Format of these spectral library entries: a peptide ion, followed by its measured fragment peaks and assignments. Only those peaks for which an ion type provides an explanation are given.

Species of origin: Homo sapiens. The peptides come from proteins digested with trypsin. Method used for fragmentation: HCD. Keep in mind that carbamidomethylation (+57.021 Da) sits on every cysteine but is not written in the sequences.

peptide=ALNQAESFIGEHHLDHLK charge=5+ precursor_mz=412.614
1) 101.072:9% imm. Q
2) 102.056:21% imm. E
3) 110.072:38% imm. H
4) 120.081:100% imm. F
5) 129.103:34% y1-18
6) 130.087:22% y1-17
7) 143.119:10% int(IG-28)
8) 147.113:29% y1
9) 157.134:28% a2
10) 171.113:6% int(IG)
11) 185.129:15% b2
12) 207.113:46% int(SF-28)
13) 228.135:5% int(LN)
14) 235.109:6% int(SF)
15) 243.110:20% int(NQ)
16) 251.151:8% int(HL)
17) 260.197:12% y2
18) 299.172:13% b3
19) 324.128:8% int(GEH)
20) 366.177:8% int(HLD)
21) 397.256:11% y3
22) 427.230:9% b4
23) 450.243:13% y7^2
24) 503.237:5% int(HHLD)
25) 512.284:5% y4
26) 534.273:7% y9-18^2
27) 543.279:41% y9^2
28) 599.822:15% y10^2
29) 625.373:7% y5
30) 762.427:13% y6
Posterior probability: 99%

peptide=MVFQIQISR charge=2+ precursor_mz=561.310
1) 120.081:30% imm. F
2) 175.119:11% y1
3) 203.122:83% a2
4) 219.150:4% int(VF-28)
5) 231.117:37% b2
6) 242.151:3% int(QI)
7) 247.144:3% int(VF)
8) 262.152:13% y2
9) 276.134:25% int(FQ)
10) 363.716:5% y6-18^2
11) 375.237:13% y3
12) 378.186:2% b3
13) 389.220:1% int(FQI)
14) 437.745:3% y7-17^2
15) 446.255:6% y7^2
16) 485.284:2% y4-18
17) 486.268:2% y4-17
18) 503.296:35% y4
19) 506.248:4% b4
20) 616.379:64% y5
21) 727.409:9% y6-17
22) 744.438:41% y6
23) 874.479:6% y7-17
24) 891.506:100% y7
25) 990.566:11% y8
Posterior probability: 99%

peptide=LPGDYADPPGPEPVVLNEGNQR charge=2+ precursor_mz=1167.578
1) 183.151:1% a2
2) 252.135:1% int(PPG)
3) 270.109:8% int(PGD)
4) 350.136:2% int(DYA)
5) 381.177:1% int(ADPP)
6) 383.194:6% b4
7) 433.173:2% int(PGDY)
8) 474.242:7% y4
9) 478.230:7% int(PPGPE)
10) 504.210:7% int(PGDYA)
11) 518.261:2% a5
12) 546.258:2% b5
13) 589.299:2% a6
14) 603.283:5% y5
15) 617.298:6% b6
16) 619.240:19% int(PGDYAD)
17) 714.312:2% b7-18
18) 717.327:7% y6
19) 732.323:61% b7
20) 753.389:5% y14^2
21) 793.406:2% y15-17^2
22) 801.918:92% y15^2
23) 802.419:100% y15^2+i
24) 830.410:8% y7
25) 929.485:6% y8
26) 983.446:2% b10
27) 1125.605:13% y10
28) 1408.734:9% y13
29) 1505.792:9% y14
30) 1584.806:3% y15-18
31) 1602.829:52% y15
Posterior probability: 99%

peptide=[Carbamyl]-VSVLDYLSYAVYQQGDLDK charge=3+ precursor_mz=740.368
1) 101.072:6% imm. Q
2) 115.087:83% a1
3) 129.103:14% y1-18
4) 130.087:7% y1-17
5) 136.076:100% imm. Y
6) 143.082:53% b1
7) 147.113:17% y1
8) 159.113:18% int(SV-28)
9) 169.098:6% int(SV-18)
10) 187.108:22% int(SV)
11) 201.124:11% int(LS)
12) 212.103:37% b2-18
13) 223.108:6% int(SY-28)
14) 229.119:13% int(LD)
15) 230.114:37% b2
16) 235.108:6% int(YA)
17) 249.160:9% int(YL-28)
18) 251.103:21% int(SY)
19) 262.140:14% y2
20) 277.155:9% int(YL)
21) 279.098:19% int(DY)
22) 292.130:12% int(YQ)
23) 301.187:6% a3
24) 311.172:63% b3-18
25) 322.140:10% int(SYA)
26) 328.187:8% int(VLD)
27) 329.182:42% b3
28) 346.176:8% int(YLS-18)
29) 364.187:8% int(YLS)
30) 375.224:12% y3
31) 392.182:22% int(LDY)
32) 415.219:17% int(SVLD)
33) 442.266:14% b4
34) 483.730:6% y8^2
35) 490.253:6% y4
36) 547.273:40% y5
37) 557.293:16% b5
38) 560.273:9% y10-17^2
39) 657.327:6% y6-18
40) 658.305:17% y6-17
41) 675.331:31% y6
42) 720.357:11% b6
43) 785.383:8% y7-18
44) 786.365:26% y7-17
45) 803.389:24% y7
46) 966.452:86% y8
47) 1065.521:49% y9
48) 1136.559:45% y10
49) 1299.622:18% y11
50) 1386.656:38% y12
Posterior probability: 99%